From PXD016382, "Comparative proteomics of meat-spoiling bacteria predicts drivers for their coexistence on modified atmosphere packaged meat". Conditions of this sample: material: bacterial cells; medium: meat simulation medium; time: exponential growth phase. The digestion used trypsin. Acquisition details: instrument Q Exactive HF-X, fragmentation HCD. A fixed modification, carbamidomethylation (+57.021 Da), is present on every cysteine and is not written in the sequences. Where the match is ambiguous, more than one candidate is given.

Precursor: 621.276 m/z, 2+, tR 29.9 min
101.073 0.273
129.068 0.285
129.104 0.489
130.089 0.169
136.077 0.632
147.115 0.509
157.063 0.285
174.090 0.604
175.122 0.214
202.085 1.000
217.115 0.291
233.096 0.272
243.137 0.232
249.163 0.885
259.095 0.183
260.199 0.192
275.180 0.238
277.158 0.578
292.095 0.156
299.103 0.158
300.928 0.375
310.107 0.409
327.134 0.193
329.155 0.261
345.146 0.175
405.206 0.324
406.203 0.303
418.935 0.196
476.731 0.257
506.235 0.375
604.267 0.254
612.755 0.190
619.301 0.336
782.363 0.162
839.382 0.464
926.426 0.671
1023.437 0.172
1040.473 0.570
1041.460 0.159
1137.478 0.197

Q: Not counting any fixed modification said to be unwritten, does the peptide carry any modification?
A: No.

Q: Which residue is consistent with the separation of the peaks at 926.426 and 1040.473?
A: The residue mass of asparagine (N) is 114.043, which matches the gap of 114.047.

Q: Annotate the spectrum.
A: y1 = 147.115 | y2 = 260.199 | y5 = 619.301 | y6 = 782.363 | y7 = 839.382 | y8 = 926.426 | y9 = 1040.473 | b2 = 202.085 | y1-H2O = 129.104 | y1-NH3 = 130.089 | y9-NH3 = 1023.437 | b3-NH3 = 299.103 | a2 = 174.090 | prec-NH3++ = 612.755 | internal EI = 243.137 | imm. Y = 136.077

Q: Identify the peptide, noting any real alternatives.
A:
* NSNSGYDDEIK (0.99)

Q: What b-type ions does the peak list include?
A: b2.

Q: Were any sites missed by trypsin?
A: None present.